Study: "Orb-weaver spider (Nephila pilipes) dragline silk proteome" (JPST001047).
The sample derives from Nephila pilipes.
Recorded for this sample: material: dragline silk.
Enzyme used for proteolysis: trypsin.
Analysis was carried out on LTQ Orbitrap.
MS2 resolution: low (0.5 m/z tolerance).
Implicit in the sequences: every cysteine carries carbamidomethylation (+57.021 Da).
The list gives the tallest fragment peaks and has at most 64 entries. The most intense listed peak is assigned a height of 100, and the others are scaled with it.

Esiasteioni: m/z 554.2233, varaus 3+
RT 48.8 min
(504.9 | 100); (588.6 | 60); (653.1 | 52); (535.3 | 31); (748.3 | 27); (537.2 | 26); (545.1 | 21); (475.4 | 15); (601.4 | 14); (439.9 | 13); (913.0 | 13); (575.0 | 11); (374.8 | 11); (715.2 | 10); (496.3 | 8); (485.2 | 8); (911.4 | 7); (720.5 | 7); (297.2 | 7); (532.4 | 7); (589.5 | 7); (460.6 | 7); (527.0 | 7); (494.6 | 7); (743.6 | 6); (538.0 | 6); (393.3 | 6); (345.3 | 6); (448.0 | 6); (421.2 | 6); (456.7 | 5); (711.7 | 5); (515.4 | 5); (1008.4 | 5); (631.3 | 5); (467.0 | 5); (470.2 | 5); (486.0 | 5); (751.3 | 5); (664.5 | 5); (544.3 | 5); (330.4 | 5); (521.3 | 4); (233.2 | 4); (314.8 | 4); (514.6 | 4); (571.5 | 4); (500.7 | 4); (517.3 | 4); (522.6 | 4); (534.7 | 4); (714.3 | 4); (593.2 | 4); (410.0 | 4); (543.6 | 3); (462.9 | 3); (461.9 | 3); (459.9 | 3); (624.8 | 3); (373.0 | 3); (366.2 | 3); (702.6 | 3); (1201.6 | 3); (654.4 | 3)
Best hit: not identified
Neutral mass: 1659.648 Da